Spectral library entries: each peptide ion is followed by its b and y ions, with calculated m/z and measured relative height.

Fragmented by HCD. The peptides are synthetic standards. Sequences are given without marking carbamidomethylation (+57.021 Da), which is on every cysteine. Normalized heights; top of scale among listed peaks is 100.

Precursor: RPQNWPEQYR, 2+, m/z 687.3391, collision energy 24
175.1190 65 y1
254.1611 16 b2
466.2408 100 y3
496.2627 22 b4
518.7516 24 b8²⁺
600.2833 21 b9²⁺
682.3420 63 b5
692.3362 19 y5
878.4155 23 y6
908.4373 93 b7
992.4584 17 y7
1036.4958 28 b8
1199.5592 42 b9
1217.5698 61 y9

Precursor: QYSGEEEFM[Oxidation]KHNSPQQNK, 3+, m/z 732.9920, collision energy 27
147.1128 2 y1
261.1557 4 y2
292.1292 19 b2
379.1612 3 b3
389.2143 1 y3
476.7334 10 y8²⁺
540.7809 5 y9²⁺
614.3256 13 y5
687.8328 11 y11²⁺
701.3577 9 y6
748.8091 2 b12²⁺
752.3541 13 y12²⁺
792.3252 1 b13²⁺
815.4006 10 y7
816.8754 25 y13²⁺
881.3967 9 y14²⁺
909.9074 24 y15²⁺
952.4595 6 y8
953.4234 100 y16²⁺
1034.9551 10 y17²⁺

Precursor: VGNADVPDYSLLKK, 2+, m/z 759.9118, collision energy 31
136.0737 1 immonium Y
147.1128 6 y1
157.0972 2 b2
271.1401 14 b3
275.2078 4 y2
342.1772 8 b4
388.2918 3 y3
457.2041 21 b5
482.2791 4 y8²⁺
501.3759 2 y4
556.2725 8 b6
588.4079 4 y5
624.8453 1 y11²⁺
681.8668 4 y12²⁺
710.3776 7 y13²⁺
751.4713 3 y6
866.4982 1 y7
963.5510 100 y8
1062.6194 13 y9
1177.6464 20 y10
1248.6835 7 y11

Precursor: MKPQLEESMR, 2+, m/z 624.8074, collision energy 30
175.1190 5 y1
260.1427 13 b2
446.7133 3 y7²⁺
495.2397 100 y8²⁺
559.2872 11 y9²⁺
651.2767 5 y5
764.3607 26 y6
892.4193 5 y7
989.4720 100 y8

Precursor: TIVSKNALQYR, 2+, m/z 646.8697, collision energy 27
175.1190 4 y1
215.1390 56 b2
314.2074 14 b3
338.1823 6 y2
401.2395 7 b4
446.7536 8 y7²⁺
466.2408 8 y3
490.2696 29 y8²⁺
529.3344 4 b5
539.8038 100 y9²⁺
579.3250 9 y4
596.3458 8 y10²⁺
643.3774 5 b6
650.3621 14 y5
714.4145 3 b7
764.4050 57 y6
827.4985 3 b8
892.4999 19 y7
955.5571 2 b9
979.5320 60 y8
1078.6003 45 y9
1118.6205 1 b10

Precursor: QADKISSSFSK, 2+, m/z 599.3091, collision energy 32
147.1128 32 y1
200.1030 13 b2
234.1448 61 y2
315.1299 8 b3
381.2133 14 y3
442.2478 13 y8²⁺
443.2249 4 b4
468.2453 13 y4
499.7613 9 y9²⁺
526.2563 5 b10²⁺
535.2798 12 y10²⁺
555.2773 20 y5
642.3093 100 y6
730.3730 2 b7
755.3934 64 y7
817.4050 3 b8
883.4883 21 y8
964.4734 3 b9
998.5153 36 y9
1051.5055 5 b10
1069.5524 9 y10

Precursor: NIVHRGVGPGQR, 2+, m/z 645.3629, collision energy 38
175.1190 100 y1
228.1343 83 b2
303.1775 5 y2
327.2027 18 b3
360.1990 4 y3
413.7357 6 y8²⁺
417.2407 4 b8²⁺
457.2518 27 y4
464.2616 13 b4
482.2652 22 y9²⁺
514.2732 49 y5
531.7994 20 y10²⁺
558.3071 5 b11²⁺
588.3414 5 y11²⁺
613.3416 17 y6
620.3627 16 b5
670.3631 96 y7
677.3842 4 b6
776.4526 13 b7
833.4741 17 b8
987.5483 6 b10
1115.6068 18 b11

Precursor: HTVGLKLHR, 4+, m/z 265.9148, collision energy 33
175.1190 93 y1
239.1139 50 b2
277.1821 5 y4²⁺
312.1779 56 y2
338.1823 5 b3
395.2037 3 b4
425.2619 100 y3
553.3569 42 y4

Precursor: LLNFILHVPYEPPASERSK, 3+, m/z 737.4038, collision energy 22
227.1754 9 b2
341.2183 3 b3
387.7089 2 y7²⁺
436.2352 100 y8²⁺
488.2867 4 b4
500.7565 3 y9²⁺
601.3708 4 b5
605.8528 2 b10²⁺
630.8146 11 y11²⁺
670.3741 12 b11²⁺
677.3577 4 y6
680.3488 4 y12²⁺
714.4549 2 b6
718.9005 3 b12²⁺
748.8782 10 y13²⁺
774.4105 18 y7
805.4203 9 y14²⁺
851.5138 4 b7
861.9623 8 y15²⁺
871.4632 26 y8
935.4965 8 y16²⁺
950.5822 14 b8
992.5180 23 y17²⁺
1000.5058 4 y9
1049.0601 3 y18²⁺
1260.6219 4 y11
1339.7408 27 b11

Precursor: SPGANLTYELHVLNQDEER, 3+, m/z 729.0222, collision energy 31
175.1190 17 y1
185.0921 29 b2
242.1135 38 b3
304.1616 21 y2
313.1506 19 b4
427.1936 8 b5
433.2041 21 y3
540.2776 8 b6
548.2311 8 y4
570.2756 31 y9²⁺
592.2908 27 b11²⁺
626.8177 15 y10²⁺
641.3253 3 b7
641.8250 8 b12²⁺
676.2897 13 y5
691.3389 4 y11²⁺
698.3670 3 b13²⁺
772.8706 18 y12²⁺
790.3326 48 y6
804.3887 1 b8
823.3945 45 y13²⁺
879.9365 21 y14²⁺
903.4166 100 y7
933.4312 7 b9
936.9579 29 y15²⁺
972.4765 13 y16²⁺
1000.9872 42 y17²⁺
1002.4850 69 y8
1046.5153 8 b10
1049.5137 1 y18²⁺
1139.5439 30 y9
1252.6281 9 y10
1381.6707 6 y11
1544.7340 4 y12

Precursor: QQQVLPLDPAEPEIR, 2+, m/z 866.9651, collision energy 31
175.1190 4 y1
257.1244 14 b2
288.2030 8 y2
385.1830 11 b3
484.2514 9 b4
514.2984 22 y4
568.8010 4 y10²⁺
597.3355 6 b5
625.3430 3 y11²⁺
643.3409 1 y5
714.3781 2 y6
811.4308 100 y7
926.4578 7 y8
1039.5419 4 y9
1136.5946 94 y10
1249.6787 23 y11
1348.7471 9 y12
1476.8057 5 y13